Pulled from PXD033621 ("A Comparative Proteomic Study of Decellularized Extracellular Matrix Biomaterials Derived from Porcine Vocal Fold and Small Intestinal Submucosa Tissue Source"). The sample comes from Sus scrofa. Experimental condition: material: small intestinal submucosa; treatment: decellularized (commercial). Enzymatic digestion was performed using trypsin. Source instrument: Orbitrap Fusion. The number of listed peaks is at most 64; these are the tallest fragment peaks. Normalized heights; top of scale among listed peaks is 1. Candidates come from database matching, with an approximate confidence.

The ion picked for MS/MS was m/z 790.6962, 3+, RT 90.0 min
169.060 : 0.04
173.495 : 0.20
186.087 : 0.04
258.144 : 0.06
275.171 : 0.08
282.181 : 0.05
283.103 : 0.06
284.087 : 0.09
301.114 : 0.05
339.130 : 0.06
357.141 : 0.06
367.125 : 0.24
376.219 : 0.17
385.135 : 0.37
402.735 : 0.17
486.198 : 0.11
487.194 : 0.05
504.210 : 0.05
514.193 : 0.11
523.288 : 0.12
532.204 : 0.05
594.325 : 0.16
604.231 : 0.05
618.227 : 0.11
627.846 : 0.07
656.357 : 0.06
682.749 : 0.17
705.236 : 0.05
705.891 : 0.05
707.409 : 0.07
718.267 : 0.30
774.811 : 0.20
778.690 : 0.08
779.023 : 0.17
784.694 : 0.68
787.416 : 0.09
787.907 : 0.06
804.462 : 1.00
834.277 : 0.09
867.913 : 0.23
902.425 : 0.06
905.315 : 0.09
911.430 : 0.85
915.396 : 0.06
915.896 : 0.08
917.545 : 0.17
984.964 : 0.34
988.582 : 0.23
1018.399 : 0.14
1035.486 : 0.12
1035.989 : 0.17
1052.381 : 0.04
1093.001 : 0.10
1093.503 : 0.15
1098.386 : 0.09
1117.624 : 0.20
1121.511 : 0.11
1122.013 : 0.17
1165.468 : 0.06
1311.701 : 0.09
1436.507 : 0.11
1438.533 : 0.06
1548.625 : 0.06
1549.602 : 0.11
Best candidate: QGDTFSC(+58.01)M(+31.99)VGHEALPLAFTQK
Posterior probability: 90%
Mods: carboxymethylation on C7 and dioxidation on M8
Elemental formula: C102H156N26O35S2
Precursor error: -0.0 ppm
Share of listed intensity explained: 80%
Backbone bonds with an ion: 18 of 20
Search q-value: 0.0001
Precursor neutral mass: 2369.067 Da
Ions assigned: 169.060 b2-NH3 | 186.087 b2 | 258.144 y2-NH3 | 275.171 y2 | 282.181 internal ALP | 283.103 b3-H2O | 284.087 b3-NH3 | 301.114 b3 | 376.219 y3 | 385.135 b4-NH3 | 402.735 y7(2+) | 523.288 y4 | 532.204 b5-NH3 | 594.325 y5 | 618.227 b11-H2O(2+) | 627.846 y11(2+) | 656.357 y12(2+) | 682.749 b12-H2O(2+) | 705.891 y13(2+) | 707.409 y6 | 718.267 b13-H2O(2+) | 774.811 b14-H2O(2+) | 784.694 precursor-H2O(3+) | 804.462 y7 | 867.913 y15(2+) | 902.425 y16-H2O(2+) | 911.430 y16(2+) | 915.396 b17-H2O(2+) | 915.896 b17-NH3(2+) | 917.545 y8 | 984.964 y17(2+) | 988.582 y9 | 1035.486 y18(2+) | 1035.989 y18(2+) 13C | 1093.001 y19(2+) | 1093.503 y19(2+) 13C | 1098.386 b10-H2O | 1117.624 y10 | 1121.511 y20(2+) | 1122.013 y20(2+) 13C | 1311.701 y12 | 1436.507 b13-NH3 | 1549.602 b14-NH3